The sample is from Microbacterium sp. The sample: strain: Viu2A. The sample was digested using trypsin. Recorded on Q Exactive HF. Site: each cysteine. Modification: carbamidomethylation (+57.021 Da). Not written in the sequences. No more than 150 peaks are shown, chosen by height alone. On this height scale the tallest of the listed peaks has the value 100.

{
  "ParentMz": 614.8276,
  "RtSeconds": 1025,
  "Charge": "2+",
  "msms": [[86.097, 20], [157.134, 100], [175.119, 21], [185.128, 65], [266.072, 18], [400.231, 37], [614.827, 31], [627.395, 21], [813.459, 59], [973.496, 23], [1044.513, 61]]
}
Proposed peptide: AIACGEVKPQR
Confidence in the match: 99%
Modifications: only the fixed ones
Calculated monoisotopic mass: 1227.6394 Da
Error: +1.0 ppm
Share of listed intensity explained: 83%
Bonds covered: 6 of 10
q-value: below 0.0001
Protein match: Type I restriction enzyme HsdR N-terminal domain-containing protein (PWF71_01115, A0AAJ5VBS8)
What each peak is:
| m/z | ion |
|---|---|
| 175.12 | y1 |
| 400.23 | y3 |
| 627.40 | y5 |
| 813.46 | y7 |
| 973.50 | y8 |
| 185.13 | b2 |
| 157.13 | a2 |
| 614.83 | prec++ |
| 86.10 | imm(L/I) |